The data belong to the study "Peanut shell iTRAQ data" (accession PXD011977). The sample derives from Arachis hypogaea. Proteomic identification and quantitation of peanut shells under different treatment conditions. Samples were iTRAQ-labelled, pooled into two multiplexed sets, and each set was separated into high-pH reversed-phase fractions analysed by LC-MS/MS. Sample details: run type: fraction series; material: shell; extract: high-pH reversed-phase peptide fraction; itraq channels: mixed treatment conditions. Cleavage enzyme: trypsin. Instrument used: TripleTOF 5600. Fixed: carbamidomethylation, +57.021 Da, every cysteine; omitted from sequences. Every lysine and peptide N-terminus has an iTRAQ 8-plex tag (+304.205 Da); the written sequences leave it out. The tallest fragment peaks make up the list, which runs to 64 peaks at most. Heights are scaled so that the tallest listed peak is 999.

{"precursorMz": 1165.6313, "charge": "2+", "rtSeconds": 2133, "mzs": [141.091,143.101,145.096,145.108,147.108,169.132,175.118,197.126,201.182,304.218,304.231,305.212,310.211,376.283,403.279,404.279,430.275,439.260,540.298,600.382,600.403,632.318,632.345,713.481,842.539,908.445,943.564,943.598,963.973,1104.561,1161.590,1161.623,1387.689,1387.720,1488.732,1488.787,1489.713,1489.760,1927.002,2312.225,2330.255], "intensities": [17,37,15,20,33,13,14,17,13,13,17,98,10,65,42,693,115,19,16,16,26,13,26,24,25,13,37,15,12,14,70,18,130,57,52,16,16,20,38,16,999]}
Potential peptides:
- VPVLETPEGPVFESN[+0.9840]AIAR (confidence 98%)
Modified residues: deamidation on N15
Formula: C98[13C]7H168N25[15N]O33
Theoretical neutral mass: 2329.2472 Da
Explained intensity: 86%
Bonds covered: 11 of 18
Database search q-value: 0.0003
Neutral mass: 2329.248 Da
Order taken from the database: P2-V3, P7-E8, P10-V11, F12-E13, S14-N15, A16-A18
Annotation: PV-CO internal 169.132; y1 175.118; PV internal 197.126; whole tag 305.212; PVL internal 310.211; a1 376.283; b1 404.279; y4 430.275; PVLET internal 540.298; b3 600.403; y6 632.345; b4 713.481; b5 842.539; y8 908.445; b6 943.564; y10 1104.561; y11 1161.590; y13 1387.689; y14 1488.732; y18 1927.002; parent 2330.255